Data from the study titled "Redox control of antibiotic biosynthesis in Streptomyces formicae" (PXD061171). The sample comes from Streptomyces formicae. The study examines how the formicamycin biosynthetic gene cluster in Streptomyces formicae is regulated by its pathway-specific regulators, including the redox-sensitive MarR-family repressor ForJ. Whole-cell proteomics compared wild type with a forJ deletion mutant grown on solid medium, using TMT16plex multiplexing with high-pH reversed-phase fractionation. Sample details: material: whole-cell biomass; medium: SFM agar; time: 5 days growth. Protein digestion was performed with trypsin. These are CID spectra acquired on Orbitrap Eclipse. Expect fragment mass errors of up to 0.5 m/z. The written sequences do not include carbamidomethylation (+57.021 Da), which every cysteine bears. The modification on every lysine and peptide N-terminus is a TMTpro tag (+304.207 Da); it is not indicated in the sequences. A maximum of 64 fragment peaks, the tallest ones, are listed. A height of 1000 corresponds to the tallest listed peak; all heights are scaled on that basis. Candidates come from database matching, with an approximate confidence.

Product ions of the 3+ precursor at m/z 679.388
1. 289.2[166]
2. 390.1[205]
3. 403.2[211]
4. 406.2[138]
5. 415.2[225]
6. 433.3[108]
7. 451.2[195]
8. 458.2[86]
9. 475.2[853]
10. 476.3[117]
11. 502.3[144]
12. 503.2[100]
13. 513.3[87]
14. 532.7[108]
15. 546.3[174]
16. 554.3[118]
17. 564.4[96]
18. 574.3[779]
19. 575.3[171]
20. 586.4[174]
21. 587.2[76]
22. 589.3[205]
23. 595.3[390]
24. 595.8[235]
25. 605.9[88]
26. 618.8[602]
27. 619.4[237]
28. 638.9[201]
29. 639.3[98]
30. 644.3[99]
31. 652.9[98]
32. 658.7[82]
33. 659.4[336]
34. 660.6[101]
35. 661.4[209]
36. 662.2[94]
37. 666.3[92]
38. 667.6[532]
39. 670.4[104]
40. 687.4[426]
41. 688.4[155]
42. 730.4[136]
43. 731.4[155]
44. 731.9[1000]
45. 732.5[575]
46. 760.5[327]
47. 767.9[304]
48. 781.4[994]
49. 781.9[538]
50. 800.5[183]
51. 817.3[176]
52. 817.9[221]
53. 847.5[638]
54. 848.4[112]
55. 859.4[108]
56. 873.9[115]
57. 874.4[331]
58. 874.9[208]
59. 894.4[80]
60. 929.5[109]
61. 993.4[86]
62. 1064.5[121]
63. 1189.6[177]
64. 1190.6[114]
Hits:
* QLLTSPYELIVWNR | high
Formula: C89[13C]7H151N21[15N]2O25 | Share of listed intensity explained: 58% | Cleavages seen: 11 of 13 | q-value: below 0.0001 | Measured neutral mass: 2035.142 Da | Residues the ladder does not order: P6-Y7, N13-R14
What each peak is: 289.2 is y2, 433.3 is b1, 458.2 is y3-NH3, 475.2 is y3, 476.3 is y3 M+1, 546.3 is b2, 554.3 is b7 2+, 574.3 is y4, 575.3 is y4 M+1, 595.3 is y9 2+, 618.8 is b8 2+, 638.9 is y10 2+, 659.4 is b3, 660.6 is b3 M+1, 666.3 is b9-H2O 2+, 670.4 is y5-NH3, 687.4 is y5, 688.4 is y5 M+1, 731.9 is b10 2+, 760.5 is b4, 781.4 is b11 2+, 800.5 is y6, 847.5 is b5, 848.4 is b5 M+1, 874.4 is b12 2+, 929.5 is y7, 1189.6 is y9, 1190.6 is y9 M+1